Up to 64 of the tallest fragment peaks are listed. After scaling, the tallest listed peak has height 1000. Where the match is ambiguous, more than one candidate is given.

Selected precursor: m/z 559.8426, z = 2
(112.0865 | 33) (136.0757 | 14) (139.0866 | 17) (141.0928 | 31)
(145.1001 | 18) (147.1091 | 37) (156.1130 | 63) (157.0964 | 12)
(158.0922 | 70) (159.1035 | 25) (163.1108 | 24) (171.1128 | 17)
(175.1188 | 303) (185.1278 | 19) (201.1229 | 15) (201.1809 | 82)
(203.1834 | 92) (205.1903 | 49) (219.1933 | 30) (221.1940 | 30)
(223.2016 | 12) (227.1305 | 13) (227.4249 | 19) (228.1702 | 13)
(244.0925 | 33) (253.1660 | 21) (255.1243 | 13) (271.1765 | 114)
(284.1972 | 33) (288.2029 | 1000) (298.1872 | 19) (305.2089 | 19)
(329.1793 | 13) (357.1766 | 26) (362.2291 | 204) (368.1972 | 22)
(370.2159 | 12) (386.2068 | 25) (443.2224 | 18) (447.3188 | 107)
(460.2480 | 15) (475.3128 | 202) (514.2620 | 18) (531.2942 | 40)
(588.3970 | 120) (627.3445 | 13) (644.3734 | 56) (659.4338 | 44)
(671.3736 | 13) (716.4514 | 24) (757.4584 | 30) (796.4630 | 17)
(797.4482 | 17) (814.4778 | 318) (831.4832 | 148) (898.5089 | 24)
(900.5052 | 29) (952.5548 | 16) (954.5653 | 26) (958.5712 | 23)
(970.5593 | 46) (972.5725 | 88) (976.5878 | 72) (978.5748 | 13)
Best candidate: [iTRAQ8plex]-GLLAGDLR
Estimated confidence: very high
Monoisotopic mass: 1117.6762 Da | Precursor error: -5.0 ppm | Share of listed intensity explained: 65% | Backbone bonds with an ion: 7 of 7 | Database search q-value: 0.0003
Fragment ions: [(175.1188, "y1"), (288.2029, "y2"), (460.2480, "y4"), (531.2942, "y5"), (644.3734, "y6"), (757.4584, "y7"), (362.2291, "b1"), (475.3128, "b2"), (588.3970, "b3"), (659.4338, "b4"), (716.4514, "b5"), (831.4832, "b6"), (158.0922, "y1-NH3"), (271.1765, "y2-NH3"), (386.2068, "y3-NH3"), (443.2224, "y4-NH3"), (514.2620, "y5-NH3"), (627.3445, "y6-NH3"), (447.3188, "a2"), (185.1278, "internal-LA"), (244.0925, "internal-AGD"), (357.1766, "internal-LAGD"), (112.0865, "imm. R-NH3"), (305.2089, "intact tag")]

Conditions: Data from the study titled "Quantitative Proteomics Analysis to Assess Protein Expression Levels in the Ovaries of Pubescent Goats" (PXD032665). Source organism: Capra hircus. The sample: strain: Anhui white goat; material: ovary; itraq mix: prepubertal and pubertal ovaries. Protease for the digest: trypsin. Data acquired on Q Exactive HF.